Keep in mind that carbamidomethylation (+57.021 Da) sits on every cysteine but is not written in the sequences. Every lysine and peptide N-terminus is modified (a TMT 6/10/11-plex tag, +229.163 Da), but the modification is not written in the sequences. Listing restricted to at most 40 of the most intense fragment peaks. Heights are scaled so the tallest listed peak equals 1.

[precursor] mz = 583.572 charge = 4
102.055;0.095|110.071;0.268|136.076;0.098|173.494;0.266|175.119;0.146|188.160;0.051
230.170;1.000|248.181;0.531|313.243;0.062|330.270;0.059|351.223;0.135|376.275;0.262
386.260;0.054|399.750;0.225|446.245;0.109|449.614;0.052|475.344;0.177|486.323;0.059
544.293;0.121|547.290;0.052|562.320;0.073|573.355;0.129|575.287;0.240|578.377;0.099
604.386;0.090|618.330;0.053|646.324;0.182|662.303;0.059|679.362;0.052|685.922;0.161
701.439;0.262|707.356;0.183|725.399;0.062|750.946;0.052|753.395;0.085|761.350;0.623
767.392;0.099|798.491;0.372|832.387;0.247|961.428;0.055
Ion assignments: imm E 102.06 | cleaved tag 230.17 | y_4++ 351.22 | y_1+ 376.28 | y_5++ 399.75 | b_2+ 446.25 | y_2+ 475.34 | internal QK 486.32 | a_3+ 547.29 | internal SQK 573.36 | b_3+ 575.29 | y_6++ 578.38 | y_3+ 604.39 | a_4+ 618.33 | b_4+ 646.32 | y_8++ 685.92 | y_4+ 701.44 | b_5+ 761.35 | b_10++ 767.39 | y_5+ 798.49 | b_6+ 832.39 | b_7+ 961.43
What it could be:
1) SEEADAESQKPPEVK	0.99
Chemical formula: C92[13C]12H170N21[15N]3O35
Calculated monoisotopic mass: 2330.2574 Da
Measured neutral mass: 2330.259 Da
Residues whose order the peaks leave open: S1-E2, S8-Q9

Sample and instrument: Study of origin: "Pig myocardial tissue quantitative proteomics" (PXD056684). Species of origin: Sus scrofa domesticus. Recorded for this sample: strain: Large White; material: myocardial tissue. The enzyme used for digestion was trypsin. Instrument = Orbitrap Fusion; fragmentation = HCD.